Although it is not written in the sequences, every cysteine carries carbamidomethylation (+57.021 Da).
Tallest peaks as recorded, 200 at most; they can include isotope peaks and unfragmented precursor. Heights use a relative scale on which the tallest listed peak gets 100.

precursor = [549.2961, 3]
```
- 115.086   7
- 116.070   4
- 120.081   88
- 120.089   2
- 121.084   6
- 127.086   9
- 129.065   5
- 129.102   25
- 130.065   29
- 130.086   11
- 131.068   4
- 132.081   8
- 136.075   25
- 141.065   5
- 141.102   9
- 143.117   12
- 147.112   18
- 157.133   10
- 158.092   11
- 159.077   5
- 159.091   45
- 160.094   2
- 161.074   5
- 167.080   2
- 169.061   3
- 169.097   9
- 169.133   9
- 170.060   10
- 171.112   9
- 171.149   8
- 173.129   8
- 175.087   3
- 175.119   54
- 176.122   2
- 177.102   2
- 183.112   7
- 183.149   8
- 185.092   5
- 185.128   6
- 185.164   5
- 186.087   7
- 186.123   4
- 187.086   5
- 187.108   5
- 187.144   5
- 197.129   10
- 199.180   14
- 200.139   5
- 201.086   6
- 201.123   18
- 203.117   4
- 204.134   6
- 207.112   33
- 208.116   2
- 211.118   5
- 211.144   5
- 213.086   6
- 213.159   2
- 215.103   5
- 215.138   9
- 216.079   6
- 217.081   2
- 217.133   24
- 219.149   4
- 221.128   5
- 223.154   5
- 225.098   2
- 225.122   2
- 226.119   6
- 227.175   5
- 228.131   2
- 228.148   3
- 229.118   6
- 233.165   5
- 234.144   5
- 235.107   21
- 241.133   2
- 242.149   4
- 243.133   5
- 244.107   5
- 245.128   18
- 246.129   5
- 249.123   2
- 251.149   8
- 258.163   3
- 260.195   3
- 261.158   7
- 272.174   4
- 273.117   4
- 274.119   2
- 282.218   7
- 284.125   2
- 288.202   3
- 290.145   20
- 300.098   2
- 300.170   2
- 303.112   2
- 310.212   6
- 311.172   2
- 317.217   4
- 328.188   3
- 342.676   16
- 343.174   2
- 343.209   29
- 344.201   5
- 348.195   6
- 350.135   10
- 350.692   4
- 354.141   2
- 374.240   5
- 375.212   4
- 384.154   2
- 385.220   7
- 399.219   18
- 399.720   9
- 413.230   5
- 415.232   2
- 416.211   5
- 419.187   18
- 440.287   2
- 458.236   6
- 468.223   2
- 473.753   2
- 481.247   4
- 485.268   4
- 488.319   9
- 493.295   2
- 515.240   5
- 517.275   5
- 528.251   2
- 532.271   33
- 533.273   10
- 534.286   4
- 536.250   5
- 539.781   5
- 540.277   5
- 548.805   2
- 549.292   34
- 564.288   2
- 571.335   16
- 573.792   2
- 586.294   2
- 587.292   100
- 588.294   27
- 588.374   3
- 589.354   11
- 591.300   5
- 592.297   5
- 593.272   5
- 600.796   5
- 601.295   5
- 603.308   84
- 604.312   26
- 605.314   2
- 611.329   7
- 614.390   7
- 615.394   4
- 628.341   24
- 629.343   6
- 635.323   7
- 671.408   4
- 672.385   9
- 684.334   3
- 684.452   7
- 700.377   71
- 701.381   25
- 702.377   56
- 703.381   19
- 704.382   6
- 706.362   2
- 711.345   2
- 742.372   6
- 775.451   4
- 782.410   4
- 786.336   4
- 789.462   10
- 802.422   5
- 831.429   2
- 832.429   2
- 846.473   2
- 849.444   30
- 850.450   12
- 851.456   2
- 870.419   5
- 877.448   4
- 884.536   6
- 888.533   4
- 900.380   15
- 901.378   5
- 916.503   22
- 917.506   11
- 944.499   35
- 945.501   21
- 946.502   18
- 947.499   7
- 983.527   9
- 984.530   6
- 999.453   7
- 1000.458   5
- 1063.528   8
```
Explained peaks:
| m/z | ion |
|---|---|
| 120.08 | F immonium |
| 121.08 | F immonium iso1 |
| 143.12 | int. VA-CO |
| 157.13 | int. AL-CO |
| 158.09 | y1-NH3 |
| 171.11 | int. VA |
| 175.12 | y1 |
| 176.12 | y1 iso1 |
| 183.15 | int. LP-CO |
| 185.09 | int. PD-CO |
| 185.13 | int. AL |
| 201.12 | int. DL-CO |
| 211.12 | b2-NH3 |
| 211.14 | int. LP |
| 213.09 | int. PD |
| 215.14 | int. LE-CO |
| 217.13 | int. FP-CO |
| 225.12 | int. LE-H2O |
| 228.15 | b2 |
| 229.12 | int. DL |
| 243.13 | int. LE |
| 245.13 | int. FP |
| 246.13 | int. FP iso1 |
| 273.12 | y2-NH3 |
| 290.15 | y2 |
| 350.69 | b6 2+ |
| 375.21 | b3 |
| 399.22 | b7 2+ |
| 399.72 | b7 2+ iso1 |
| 415.23 | int. PFVA |
| 419.19 | y3 |
| 473.75 | y8 2+ |
| 515.24 | y4-NH3 |
| 532.27 | y4 |
| 533.27 | y4 iso1 |
| 549.29 | precursor 3+ |
| 587.29 | b5 |
| 588.29 | b5 iso1 |
| 603.31 | y5 |
| 604.31 | y5 iso1 |
| 605.31 | y5 iso2 |
| 672.39 | a6 |
| 700.38 | b6 |
| 701.38 | b6 iso1 |
| 702.38 | y6 |
| 703.38 | y6 iso1 |
| 704.38 | y6 iso2 |
| 831.43 | y7-H2O |
| 832.43 | y7-H2O iso1 |
| 849.44 | y7 |
| 850.45 | y7 iso1 |
| 851.46 | y7 iso2 |
| 916.50 | a8 |
| 917.51 | a8 iso1 |
| 944.50 | b8 |
| 945.50 | b8 iso1 |
| 946.50 | b8 iso2 |
| 947.50 | b8 iso3 |
Possible peptides:
- ARFPDLPFVALEDR (prob. 99%)
Molecular formula: C76H116N20O21; Bonds covered: 11 of 13; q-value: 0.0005; Source protein: 5'(3')-deoxyribonucleotidase, mitochondrial (Nt5m, Q8VCE6); Protein's organism: Mus musculus; Precursor neutral mass: 1644.866 Da

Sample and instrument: The origin of the sample is Mus musculus. Experimental condition: genotype: wild type. Digestion of the proteins employed trypsin. Spectra were recorded on Q Exactive Plus using HCD fragmentation.